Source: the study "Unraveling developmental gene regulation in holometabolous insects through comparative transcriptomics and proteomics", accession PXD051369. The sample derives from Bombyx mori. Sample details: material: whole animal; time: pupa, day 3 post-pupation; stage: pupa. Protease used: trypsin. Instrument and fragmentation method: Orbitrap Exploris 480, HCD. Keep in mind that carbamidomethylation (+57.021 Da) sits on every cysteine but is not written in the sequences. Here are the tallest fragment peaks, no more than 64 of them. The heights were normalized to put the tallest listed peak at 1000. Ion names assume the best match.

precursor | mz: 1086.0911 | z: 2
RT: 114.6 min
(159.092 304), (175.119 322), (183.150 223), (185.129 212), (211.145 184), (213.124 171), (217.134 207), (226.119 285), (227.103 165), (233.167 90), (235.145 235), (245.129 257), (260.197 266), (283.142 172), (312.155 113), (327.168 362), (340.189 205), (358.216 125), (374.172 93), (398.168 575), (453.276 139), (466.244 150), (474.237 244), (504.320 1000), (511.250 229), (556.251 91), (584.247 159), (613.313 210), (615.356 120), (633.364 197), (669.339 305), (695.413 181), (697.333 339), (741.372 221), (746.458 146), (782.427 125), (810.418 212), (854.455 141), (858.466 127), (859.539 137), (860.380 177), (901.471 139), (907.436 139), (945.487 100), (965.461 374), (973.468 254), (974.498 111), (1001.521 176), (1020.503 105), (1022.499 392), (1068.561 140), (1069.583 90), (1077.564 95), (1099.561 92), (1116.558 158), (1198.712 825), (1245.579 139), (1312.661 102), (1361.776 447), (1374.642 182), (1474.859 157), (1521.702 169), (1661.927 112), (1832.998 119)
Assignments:
260.20: y2
504.32: y4
633.36: y5
859.54: y7
1198.71: y10
1361.78: y11
1474.86: y12
1833.00: y15
211.15: b2
511.25: b5
697.33: b6
810.42: b7
1312.66: b11
615.36: y5-H2O
183.15: a2
669.34: a6
782.43: a7
283.14: int. PQG
340.19: int. PEI
358.22: int. PFL
374.17: int. EPF
398.17: int. PQGD
453.28: int. PEIL
584.25: int. PQGDW
159.09: immonium W
What it could be:
#1 LPQGDWLYPEILLEPFLK: 99%
PTMs: none
Chemical formula: C107H159N21O27
Theoretical neutral mass: 2170.1714 Da
Precursor error: -1.7 ppm
Explained intensity: 49%
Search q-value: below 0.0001
Measured neutral mass: 2170.168 Da
Order not fixed by the main ion series: L1-P2, G4-D5, P9-I11, P15-F16, L17-K18